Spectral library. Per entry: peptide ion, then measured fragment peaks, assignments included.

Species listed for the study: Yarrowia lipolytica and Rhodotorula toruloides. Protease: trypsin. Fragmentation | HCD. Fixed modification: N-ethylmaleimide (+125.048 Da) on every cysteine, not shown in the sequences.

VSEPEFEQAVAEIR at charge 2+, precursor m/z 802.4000
1587.4500 (int. 1)
1504.7355 (int. 3) <y13>
1417.6932 (int. 3) <y12>
1288.6470 (int. 56) <y11>
1288.2999 (int. 2)
1191.5970 (int. 11) <y10>
1173.5874 (int. 2) <y10-H2O>
1062.5542 (int. 29) <y9>
1056.5409 (int. 3)
1017.4399 (int. 3) <b9>
1001.4570 (int. 2)
915.4865 (int. 25) <y8>
872.4089 (int. 1)
813.3333 (int. 3)
793.3834 (int. 3)
786.4433 (int. 24) <y7>
769.4174 (int. 2) <y7-NH3>
709.3531 (int. 3) <y12^2>
702.3070 (int. 3) <int PEFEQA>
671.2956 (int. 2) <b6-H2O>
658.3846 (int. 18) <y6>
644.8278 (int. 100) <y11^2>
636.3137 (int. 5) <y11-NH3^2>
635.8214 (int. 6) <y11-H2O^2>
631.2713 (int. 3) <int PEFEQ>
614.2482 (int. 2)
587.3489 (int. 11) <y5>
572.2328 (int. 1)
542.2444 (int. 2) <b5>
503.2103 (int. 6) <int EPEF>
488.2801 (int. 19) <y4>
485.2072 (int. 2)
473.2376 (int. 2)
457.2056 (int. 2)
417.2437 (int. 5) <y3>
374.1696 (int. 6) <int PEF>
338.1320 (int. 3)
316.1484 (int. 2) <b3>
310.1753 (int. 1)
298.1374 (int. 10) <b3-H2O>
288.2010 (int. 11) <y2>
277.1162 (int. 2) <int EF>
270.1407 (int. 2)
263.9819 (int. 1)
259.5176 (int. 1)
249.1219 (int. 2) <int EF-CO>
227.1006 (int. 16) <int EP>
227.0788 (int. 1)
217.0802 (int. 2) <int SE>
212.4868 (int. 1)
199.1057 (int. 5) <int EP-CO>
199.0700 (int. 2) <int SE-H2O>
191.0029 (int. 1)
187.1060 (int. 4) <b2>
178.3209 (int. 6)
175.1172 (int. 7) <y1>
169.0952 (int. 7) <b2-H2O>
159.1115 (int. 2) <a2>
143.1905 (int. 1)
143.1797 (int. 2)
136.0749 (int. 2)
120.0797 (int. 2) <immonium F>
Est. probability: 0.99

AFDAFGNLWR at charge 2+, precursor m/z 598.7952
1125.5452 (int. 2) <y9>
1096.5013 (int. 1)
978.4778 (int. 100) <y8>
961.4535 (int. 3) <y8-NH3>
960.4681 (int. 3) <y8-H2O>
881.4443 (int. 1)
863.4520 (int. 44) <y7>
846.4221 (int. 1) <y7-NH3>
836.3971 (int. 1) <b8>
799.4296 (int. 2)
792.4152 (int. 69) <y6>
789.8864 (int. 11)
789.3770 (int. 1)
775.3855 (int. 2) <y6-NH3>
768.3615 (int. 2)
708.3571 (int. 2)
645.3470 (int. 68) <y5>
628.3211 (int. 2) <y5-NH3>
618.2929 (int. 1)
615.3100 (int. 2)
589.7900 (int. 2) <p-H2O^2>
588.3253 (int. 8) <y4>
568.2675 (int. 1)
563.2755 (int. 1) <y9^2>
552.2447 (int. 2) <b5>
526.9222 (int. 1)
524.2520 (int. 3) <a5>
507.2235 (int. 2)
506.2422 (int. 2)
481.2142 (int. 1)
474.2825 (int. 5) <y3>
436.1879 (int. 3)
435.2030 (int. 1)
432.2297 (int. 1) <y7^2>
405.1773 (int. 16) <b4>
396.7128 (int. 3) <y6^2>
377.1819 (int. 4) <a4>
362.1360 (int. 2)
361.1982 (int. 10) <y2>
360.1547 (int. 1)
344.1705 (int. 1) <y2-NH3>
334.1401 (int. 49) <b3>
321.1595 (int. 1)
289.1189 (int. 1)
279.1335 (int. 2)
263.1027 (int. 12) <int FD>
262.1548 (int. 2)
258.1085 (int. 2)
245.1273 (int. 1)
235.1076 (int. 2) <int FD-CO>
219.1126 (int. 24) <b2>
215.1393 (int. 2)
191.1177 (int. 61) <a2>
187.1438 (int. 7)
187.0710 (int. 2) <int DA>
175.1187 (int. 8) <y1>
159.0762 (int. 1) <int DA-CO>
148.2251 (int. 3)
136.0754 (int. 2)
129.1019 (int. 1)
120.0804 (int. 33) <immonium F>
Est. probability: 0.99

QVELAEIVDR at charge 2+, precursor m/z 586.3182
1043.5764 (int. 4) <y9>
979.5080 (int. 1) <b9-H2O>
956.4164 (int. 4)
944.5015 (int. 55) <y8>
926.4975 (int. 4) <y8-H2O>
884.4384 (int. 1)
815.4599 (int. 23) <y7>
800.6949 (int. 1)
759.3841 (int. 1)
702.3767 (int. 50) <y6>
700.3250 (int. 1)
688.3956 (int. 1)
653.3107 (int. 2) <b6-NH3>
652.3323 (int. 1) <b6-H2O>
631.3388 (int. 27) <y5>
613.3325 (int. 2) <y5-H2O>
577.3127 (int. 100) <p-H2O^2>
568.3088 (int. 3)
551.2838 (int. 1)
537.3076 (int. 3)
524.2705 (int. 7) <b5-NH3>
523.2872 (int. 2) <b5-H2O>
502.2973 (int. 16) <y4>
493.7540 (int. 3)
485.2756 (int. 1) <y4-NH3>
470.2614 (int. 1) <b4>
453.2337 (int. 10) <b4-NH3>
452.2520 (int. 4) <b4-H2O>
435.2238 (int. 1)
425.2419 (int. 2)
408.2307 (int. 2) <y7^2>
407.2294 (int. 1)
389.2130 (int. 11) <y3>
358.1640 (int. 1)
357.1755 (int. 5) <b3>
340.1490 (int. 15) <b3-NH3>
339.1651 (int. 8) <b3-H2O>
314.1690 (int. 2) <int ELA>
312.1541 (int. 1)
311.1738 (int. 1)
290.1441 (int. 5) <y2>
244.1642 (int. 8)
243.1342 (int. 2) <int EL>
228.1331 (int. 10) <b2>
215.1372 (int. 4) <int EL-CO>
211.1064 (int. 9) <b2-NH3>
210.1225 (int. 8) <b2-H2O>
201.0859 (int. 1) <int AE>
200.1382 (int. 22) <a2>
187.1430 (int. 5)
185.1655 (int. 1)
185.1271 (int. 2) <int LA>
183.1117 (int. 13)
183.0959 (int. 1)
182.1277 (int. 9)
178.3159 (int. 2)
175.1178 (int. 11) <y1>
157.1324 (int. 1) <int LA-CO>
155.1176 (int. 1)
147.1121 (int. 2)
130.0856 (int. 2)
129.1015 (int. 1)
120.0797 (int. 2)
110.0705 (int. 2)
Est. probability: 0.99

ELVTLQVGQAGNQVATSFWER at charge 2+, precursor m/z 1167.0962
1777.8513 (int. 21) <y16>
1760.8185 (int. 7) <y16-NH3>
1649.7950 (int. 49) <y15>
1550.7334 (int. 100) <y14>
1533.7385 (int. 9)
1493.7119 (int. 15) <y13>
1365.6523 (int. 48) <y12>
1294.6111 (int. 55) <y11>
1269.9413 (int. 6)
1237.5933 (int. 13) <y10>
1123.5557 (int. 9) <y9>
1039.5715 (int. 16) <b10>
1021.5470 (int. 5)
995.4888 (int. 19) <y8>
968.5447 (int. 6) <b9>
896.4246 (int. 41) <y7>
825.3884 (int. 26) <y6>
783.4581 (int. 17) <b7>
765.4455 (int. 9) <b7-H2O>
724.3356 (int. 18) <y5>
684.3913 (int. 20) <b6>
666.3785 (int. 10) <b6-H2O>
637.3053 (int. 11) <y4>
556.3320 (int. 10) <b5>
538.3234 (int. 20) <b5-H2O>
520.3095 (int. 9)
490.2382 (int. 16) <y3>
443.2486 (int. 11) <b4>
425.2367 (int. 14) <b4-H2O>
407.2272 (int. 12)
343.1938 (int. 8) <int TLQ>
342.2014 (int. 8) <b3>
334.5103 (int. 5)
324.1881 (int. 5) <b3-H2O>
304.1600 (int. 10) <y2>
296.1954 (int. 9)
243.1321 (int. 12) <b2>
215.1375 (int. 5) <a2>
178.3243 (int. 21)
178.3055 (int. 7)
175.1181 (int. 5) <y1>
127.6282 (int. 3)
Est. probability: 0.99

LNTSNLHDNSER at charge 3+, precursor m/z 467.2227
1071.4858 (int. 16) <y9>
984.4470 (int. 13) <y8>
870.4106 (int. 17) <y7>
757.3250 (int. 64) <y6>
716.4241 (int. 27)
643.7926 (int. 79) <y11^2>
635.2781 (int. 82) <y11-NH3^2>
634.7882 (int. 45) <y11-H2O^2>
626.7640 (int. 21)
626.2728 (int. 14)
620.3613 (int. 5)
620.2659 (int. 39) <y5>
618.2665 (int. 7)
588.3597 (int. 16)
586.7708 (int. 100) <y10^2>
578.2609 (int. 14) <y10-NH3^2>
577.7632 (int. 12) <y10-H2O^2>
536.2468 (int. 46) <y9^2>
527.2368 (int. 6) <y9-H2O^2>
513.2343 (int. 6) <b5-NH3>
505.2385 (int. 23) <y4>
492.7311 (int. 17) <y8^2>
461.5499 (int. 8) <p-NH3^3>
461.2195 (int. 7) <p-H2O^3>
458.7581 (int. 5)
457.7341 (int. 20)
455.5454 (int. 9)
452.2243 (int. 14) <int SNLH>
435.7058 (int. 13) <y7^2>
432.5385 (int. 6)
379.1662 (int. 25) <y6^2>
371.0776 (int. 9)
360.8526 (int. 9)
358.7138 (int. 17)
303.1321 (int. 5) <int NTS>
302.9796 (int. 4)
274.1037 (int. 9)
233.0622 (int. 4)
228.1348 (int. 17) <b2>
217.0814 (int. 14) <int SE>
216.0968 (int. 7) <int NT>
211.1074 (int. 14) <b2-NH3>
200.1403 (int. 6) <a2>
189.0869 (int. 17) <int TS>
188.1019 (int. 4) <int NT-CO>
183.1128 (int. 15)
181.4500 (int. 3)
178.3287 (int. 4)
178.3141 (int. 8)
177.4045 (int. 3)
175.1189 (int. 16) <y1>
171.0763 (int. 8) <int TS-H2O>
159.0927 (int. 4)
147.1129 (int. 4)
118.2379 (int. 3)
114.3385 (int. 3)
110.0709 (int. 12) <immonium H>
Est. probability: 0.99

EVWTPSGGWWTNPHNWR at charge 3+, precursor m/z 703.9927
1497.6605 (int. 2) <y12>
1410.6422 (int. 2) <y11>
1296.5981 (int. 3) <y9>
1234.5415 (int. 2)
1110.5208 (int. 10) <y8>
1081.4938 (int. 2)
972.9626 (int. 2)
968.4484 (int. 2)
941.4299 (int. 10) <y15^2>
932.4241 (int. 2) <y15-H2O^2>
924.4412 (int. 11) <y7>
898.4603 (int. 2)
886.3836 (int. 2)
869.3716 (int. 2)
848.3909 (int. 22) <y14^2>
839.8835 (int. 3) <y14-NH3^2>
839.3865 (int. 2) <y14-H2O^2>
823.3934 (int. 8) <y6>
804.4347 (int. 2)
797.8670 (int. 100) <y13^2>
789.3532 (int. 6) <y13-NH3^2>
788.8609 (int. 4) <y13-H2O^2>
772.3452 (int. 3)
754.3268 (int. 2)
749.3428 (int. 6) <y12^2>
709.3517 (int. 22) <y5>
705.8261 (int. 6) <y11^2>
698.0106 (int. 9)
691.9941 (int. 3)
677.3120 (int. 2) <y10^2>
671.2994 (int. 2)
648.8060 (int. 1) <y9^2>
643.2999 (int. 2)
621.9547 (int. 2)
612.3011 (int. 2) <y4>
565.9285 (int. 3) <y14^3>
555.7633 (int. 3) <y8^2>
532.2471 (int. 15)
516.2421 (int. 5) <b4>
498.2327 (int. 4) <b4-H2O>
485.2137 (int. 3) <int PSGGW>
476.1787 (int. 1)
475.2402 (int. 4) <y3>
457.2188 (int. 3)
415.1977 (int. 4) <b3>
397.1855 (int. 7) <b3-H2O>
381.1772 (int. 2)
369.1803 (int. 2)
361.1975 (int. 2) <y2>
355.1784 (int. 3) <y5^2>
288.1327 (int. 6) <int WT>
271.1070 (int. 2)
260.1381 (int. 5) <int WT-CO>
243.1104 (int. 2)
229.1167 (int. 5) <b2>
211.1065 (int. 3) <b2-H2O>
204.1342 (int. 1)
201.1221 (int. 16) <a2>
187.0849 (int. 3)
183.1115 (int. 4)
178.3140 (int. 2)
175.1182 (int. 2) <y1>
159.0904 (int. 22) <immonium W>
130.0640 (int. 4)
Est. probability: 0.99